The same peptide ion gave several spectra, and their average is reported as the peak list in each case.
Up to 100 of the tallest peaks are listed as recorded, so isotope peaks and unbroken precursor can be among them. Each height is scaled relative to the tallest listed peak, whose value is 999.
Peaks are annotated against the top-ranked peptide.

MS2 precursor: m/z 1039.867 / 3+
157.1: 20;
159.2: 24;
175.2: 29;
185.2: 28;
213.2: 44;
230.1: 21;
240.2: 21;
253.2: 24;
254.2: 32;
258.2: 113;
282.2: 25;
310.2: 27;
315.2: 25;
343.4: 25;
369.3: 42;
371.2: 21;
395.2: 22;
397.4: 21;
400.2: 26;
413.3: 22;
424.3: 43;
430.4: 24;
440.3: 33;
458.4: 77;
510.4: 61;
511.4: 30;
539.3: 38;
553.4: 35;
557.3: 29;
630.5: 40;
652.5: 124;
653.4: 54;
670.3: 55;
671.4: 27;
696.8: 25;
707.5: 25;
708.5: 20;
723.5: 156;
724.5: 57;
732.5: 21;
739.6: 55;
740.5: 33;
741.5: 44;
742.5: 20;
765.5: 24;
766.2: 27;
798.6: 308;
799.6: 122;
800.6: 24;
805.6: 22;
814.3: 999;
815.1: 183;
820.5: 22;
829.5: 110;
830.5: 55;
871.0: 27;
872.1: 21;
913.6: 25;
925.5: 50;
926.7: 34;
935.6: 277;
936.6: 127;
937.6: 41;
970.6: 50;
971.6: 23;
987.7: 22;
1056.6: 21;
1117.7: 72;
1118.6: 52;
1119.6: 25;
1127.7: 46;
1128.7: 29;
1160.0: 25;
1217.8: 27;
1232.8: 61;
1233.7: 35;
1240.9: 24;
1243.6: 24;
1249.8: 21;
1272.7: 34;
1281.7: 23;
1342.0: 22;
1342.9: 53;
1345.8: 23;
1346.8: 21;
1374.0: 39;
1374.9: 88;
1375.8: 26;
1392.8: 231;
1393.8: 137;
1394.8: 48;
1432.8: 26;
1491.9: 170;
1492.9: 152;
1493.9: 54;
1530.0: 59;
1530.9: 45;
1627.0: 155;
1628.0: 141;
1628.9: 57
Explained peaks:
814.3,y16^2
798.6,y8
935.6,b9
1392.8,b14
1491.9,b15
723.5,b7
1627.0,y16
1492.9,b15+i
1628.0,y16+i
1393.8,b14+i
936.6,b9+i
652.5,b6
799.6,y8+i
1374.9,b14-H2O or y28^2
1117.7,y11
1232.8,y12
1530.0,y15
724.5,b7+i
653.4,b6+i
1118.6,y11+i
970.6,y10
1530.9,y15+i
369.3,b3
630.5,y6
553.4,b5
440.3,b4
254.2,b2
175.2,y1
913.6,y9
430.4,y4
765.5,y15^2
1345.8,y13
971.6,y10+i
820.5,b8
1346.8,y13+i
Rank 1: RPDAIVAPDPSSADVPPSLDFGDPASLAALR
Match confidence: firm, 99%
Competing matches: nothing close
Modifications: none
Monoisotopic mass: 3116.5778 Da
Explained intensity: 63%
Bond coverage: 20 of 30

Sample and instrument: The material is from Zea mays. Fragmentation technique: HCD. Fragments were measured at unit resolution, so match them within 0.5 m/z.